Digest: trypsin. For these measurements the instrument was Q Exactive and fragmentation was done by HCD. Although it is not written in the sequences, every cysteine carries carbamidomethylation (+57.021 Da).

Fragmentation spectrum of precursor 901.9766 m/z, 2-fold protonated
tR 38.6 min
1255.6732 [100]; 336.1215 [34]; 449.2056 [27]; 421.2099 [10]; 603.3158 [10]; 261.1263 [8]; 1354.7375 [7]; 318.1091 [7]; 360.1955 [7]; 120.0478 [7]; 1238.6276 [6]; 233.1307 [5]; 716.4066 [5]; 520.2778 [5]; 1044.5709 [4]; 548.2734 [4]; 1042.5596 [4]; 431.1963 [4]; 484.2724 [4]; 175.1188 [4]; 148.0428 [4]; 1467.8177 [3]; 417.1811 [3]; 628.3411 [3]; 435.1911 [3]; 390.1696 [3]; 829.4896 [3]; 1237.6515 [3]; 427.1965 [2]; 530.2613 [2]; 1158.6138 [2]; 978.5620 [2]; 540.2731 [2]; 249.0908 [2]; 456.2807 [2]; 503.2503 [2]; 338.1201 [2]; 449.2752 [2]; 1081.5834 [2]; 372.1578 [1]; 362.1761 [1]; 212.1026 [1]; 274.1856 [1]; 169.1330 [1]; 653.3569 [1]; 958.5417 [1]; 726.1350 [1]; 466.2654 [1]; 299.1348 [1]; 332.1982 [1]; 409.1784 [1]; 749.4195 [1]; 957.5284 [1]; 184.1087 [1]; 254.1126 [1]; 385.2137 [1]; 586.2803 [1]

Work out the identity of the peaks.
y(1) = 175.1188, y(2) = 274.1856, y(5) = 603.3158, y(6) = 716.4066, y(7) = 829.4896, y(9) = 1044.5709, y(10) = 1158.6138, y(11) = 1255.6732, y(11)++ = 628.3411, y(12) = 1354.7375, y(13) = 1467.8177, b(3) = 336.1215, b(4) = 449.2056, b(5) = 548.2734, y(11)-H2O = 1237.6515, y(11)-NH3 = 1238.6276, b(3)-H2O = 318.1091, b(4)-H2O = 431.1963, b(5)-CH4SO = 484.2724, b(5)-H2O = 530.2613, a(4) = 421.2099, a(5) = 520.2778, internal PN-CO = 184.1087, internal PN = 212.1026, internal M(ox)I-CO = 233.1307, internal TM(ox) = 249.0908, internal M(ox)I = 261.1263, internal PNS = 299.1348, internal M(ox)IV = 360.1955, internal TM(ox)I = 362.1761, internal PNSQL = 540.2731, internal PNSQLI = 653.3569

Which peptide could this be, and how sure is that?
STM(ox)IVPNSQLISQNVR (very high)

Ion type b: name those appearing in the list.
b3, b4 and b5.

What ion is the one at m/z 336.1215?
m/z 336.1215 represents b(3), namely the first 3 residues (STM), charge 1+.

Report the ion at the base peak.
Ion: y(11). m/z: 1255.6732. Corresponds to the last 11 residues (PNSQLISQNVR), charge 1+.

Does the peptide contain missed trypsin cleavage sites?
None were missed.